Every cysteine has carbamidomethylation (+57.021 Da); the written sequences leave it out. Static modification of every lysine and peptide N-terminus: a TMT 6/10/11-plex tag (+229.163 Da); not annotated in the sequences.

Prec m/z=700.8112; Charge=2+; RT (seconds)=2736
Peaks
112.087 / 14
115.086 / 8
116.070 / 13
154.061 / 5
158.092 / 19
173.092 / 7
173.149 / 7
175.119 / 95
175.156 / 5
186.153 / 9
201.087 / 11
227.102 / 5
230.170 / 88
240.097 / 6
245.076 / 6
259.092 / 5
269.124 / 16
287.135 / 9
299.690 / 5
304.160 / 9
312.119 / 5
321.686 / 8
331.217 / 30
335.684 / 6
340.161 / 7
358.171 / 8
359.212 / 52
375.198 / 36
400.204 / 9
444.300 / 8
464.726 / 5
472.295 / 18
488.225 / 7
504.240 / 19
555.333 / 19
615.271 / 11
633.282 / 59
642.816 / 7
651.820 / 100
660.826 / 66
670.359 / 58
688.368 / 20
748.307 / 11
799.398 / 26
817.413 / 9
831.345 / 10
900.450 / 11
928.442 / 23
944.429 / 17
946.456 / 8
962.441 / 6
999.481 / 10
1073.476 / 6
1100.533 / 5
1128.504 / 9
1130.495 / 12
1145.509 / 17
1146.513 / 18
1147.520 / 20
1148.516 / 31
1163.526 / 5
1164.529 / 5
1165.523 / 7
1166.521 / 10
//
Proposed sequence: ELT(ph)DEEAER
Reliability: 0.99
Modifications: phosphorylation on T3; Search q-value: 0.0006; Source protein: Nuclear migration protein nudC (NUDC, Q9Y266); Position in protein: 106-114; Protein's organism: Homo sapiens; Observed mass: 1399.608 Da; Order not fixed by the main ion series: none
Identified fragments: 175.119: y1, 304.160: y2, 375.198: y3, 504.240: y4, 633.282: y5, 748.307: y6, 359.212: b1, 472.295: b2, 158.092: y1-NH3, 287.135: y2-NH3, 358.171: y3-NH3, 615.271: y5-H2O, 831.345: y7-H3PO4, 944.429: y8-H3PO4, 555.333: b3-H3PO4, 670.359: b4-H3PO4, 799.398: b5-H3PO4, 928.442: b6-H3PO4, 999.481: b7-H3PO4, 331.217: a1, 444.300: a2, 651.820: prec-H3PO4++, 173.092: int EA-CO, 201.087: int EA, 245.076: int DE, 259.092: int EE, 112.087: Imm-R-NH3, 230.170: whole tag

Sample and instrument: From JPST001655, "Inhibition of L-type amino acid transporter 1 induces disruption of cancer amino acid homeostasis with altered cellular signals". Species of origin: Homo sapiens. Recorded for this sample: material: biliary tract cancer cells; strain: KKU-100; time: 15 min; extract: Fe(III)-IMAC phosphopeptide enrichment. Digestion enzyme: trypsin. The instrument was Q Exactive.